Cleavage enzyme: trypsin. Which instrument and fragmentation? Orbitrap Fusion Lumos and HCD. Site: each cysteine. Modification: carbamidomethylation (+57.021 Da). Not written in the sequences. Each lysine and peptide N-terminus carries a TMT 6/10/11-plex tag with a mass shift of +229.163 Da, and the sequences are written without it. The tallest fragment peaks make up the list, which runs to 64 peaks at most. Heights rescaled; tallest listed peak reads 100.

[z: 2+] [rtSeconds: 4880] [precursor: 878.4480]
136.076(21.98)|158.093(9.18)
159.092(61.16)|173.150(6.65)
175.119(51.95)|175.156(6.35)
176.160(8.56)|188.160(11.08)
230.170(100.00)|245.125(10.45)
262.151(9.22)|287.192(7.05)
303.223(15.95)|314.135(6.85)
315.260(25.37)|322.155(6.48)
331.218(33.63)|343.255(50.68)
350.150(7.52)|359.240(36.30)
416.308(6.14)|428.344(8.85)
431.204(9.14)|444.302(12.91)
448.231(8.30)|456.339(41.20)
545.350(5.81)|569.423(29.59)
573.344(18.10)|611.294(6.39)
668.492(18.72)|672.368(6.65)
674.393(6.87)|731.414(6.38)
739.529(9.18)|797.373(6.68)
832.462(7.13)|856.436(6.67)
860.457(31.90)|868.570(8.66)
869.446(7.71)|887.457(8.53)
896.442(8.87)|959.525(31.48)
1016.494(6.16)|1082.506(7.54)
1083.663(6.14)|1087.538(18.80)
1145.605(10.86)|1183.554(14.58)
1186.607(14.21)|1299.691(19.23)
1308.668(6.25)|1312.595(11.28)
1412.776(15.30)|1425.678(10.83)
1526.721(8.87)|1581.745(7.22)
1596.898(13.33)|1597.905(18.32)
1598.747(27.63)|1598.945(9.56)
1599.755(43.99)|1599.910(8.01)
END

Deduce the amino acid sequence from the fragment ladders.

The 2+ precursor ion, m/z 878.4480, has neutral mass 1754.881 Da.

Starting from water plus a proton (19.018), the y series reads from the C-terminus:
y1 175.119: +156.101 = R
y2 262.151: +87.032 = S
y3 448.231: +186.080 = W
y4 611.294: +163.063 = Y
y5 797.373: +186.079 = W
y6 896.442: +99.069 = V
y 1082.506: +186.064 = a gap that fits W, or A + D, or E + G (order open)
y 1183.554: +101.048 = T
y 1312.595: +129.041 = E
y 1425.678: +113.083 = L/I
From: last y ion; to: whole peptide (MH+); difference: 330.21 = T with the terminal +229.16

b series, N-terminal end first, starting from the mass of a proton (1.007):
b1 331.218: +330.211 = T with the terminal +229.16
b2 444.302: +113.084 = L/I
b3 573.344: +129.042 = E
b4 674.393: +101.049 = T
b5 731.414: +57.021 = G
b6 860.457: +129.043 = E
b7 959.525: +99.068 = V
b8 1145.605: +186.080 = W
b9 1308.668: +163.063 = Y
Between the last b ion and the whole peptide (MH+ - H2O): 429.21 = an unassigned stretch

The assignment is TLETGEVWYWSR, and calculation gives its mass as 1754.883 Da. Telling L from I takes more than these masses.

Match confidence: firm, 99%
Explained peaks: 230.17 = whole tag, 159.09 = W immonium, 175.12 = y1, 331.22 = b1, 860.46 = b6, 959.53 = b7, 136.08 = Y immonium, 573.34 = b3, 303.22 = a1, 1183.55 = y9, 444.30 = b2, 1312.60 = y10, 1145.61 = b8, 1425.68 = y11, 245.13 = y2-17, 262.15 = y2, 158.09 = y1-17, 431.20 = y3-17, 896.44 = y6, 448.23 = y3, 869.45 = parent-18^2, 1082.51 = y8, 350.15 = internal WY, 832.46 = a6, 674.39 = b4, 797.37 = y5, 322.16 = internal WY-28, 611.29 = y4, 731.41 = b5, 1308.67 = b9, 416.31 = a2, 545.35 = a3